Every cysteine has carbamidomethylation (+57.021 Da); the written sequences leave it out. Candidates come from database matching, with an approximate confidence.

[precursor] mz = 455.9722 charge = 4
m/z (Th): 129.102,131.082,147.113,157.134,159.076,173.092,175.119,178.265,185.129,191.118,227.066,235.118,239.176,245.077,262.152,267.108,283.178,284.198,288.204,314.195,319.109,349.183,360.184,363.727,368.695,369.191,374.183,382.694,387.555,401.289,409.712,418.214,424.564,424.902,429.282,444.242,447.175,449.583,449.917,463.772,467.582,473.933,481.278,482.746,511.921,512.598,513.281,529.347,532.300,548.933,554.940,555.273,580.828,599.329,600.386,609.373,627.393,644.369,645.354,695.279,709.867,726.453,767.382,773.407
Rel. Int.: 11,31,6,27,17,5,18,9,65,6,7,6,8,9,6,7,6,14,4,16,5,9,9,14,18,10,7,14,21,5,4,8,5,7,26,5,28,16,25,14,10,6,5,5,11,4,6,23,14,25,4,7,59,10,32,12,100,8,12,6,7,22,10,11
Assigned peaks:
175.119,y1 +R
463.772,y7^2
532.300,y8^2 +H
580.828,y9^2 +P
387.555,y9^3
645.354,y10^2 +E
709.867,y11^2 +E
767.382,y12^2 +D
511.921,y12^3
554.940,y13^3 +E
159.076,b2 +SA
131.082,a2
555.273,y13^3 M+1
Call: SAEDEEPHCPLKRPR
Probability correct: 99%
Modifications: only the fixed ones | Calculated monoisotopic mass: 1819.8635 Da | Explained intensity: 24% | Bonds covered: 8 of 14 | From protein: HDGF like 1 (Hdgfl1, Q2VPR5) | Measured neutral mass: 1819.860 Da | Residues the ladder does not order: S1-A2, C9-P14

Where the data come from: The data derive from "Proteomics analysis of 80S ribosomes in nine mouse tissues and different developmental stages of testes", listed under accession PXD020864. The origin of the sample is Mus musculus. Sample conditions: material: testis; time: adult; extract: 80S ribosome (monosome) proteins. Cleavage enzyme: trypsin. Fragment spectra were generated by HCD and measured on Orbitrap Fusion Lumos.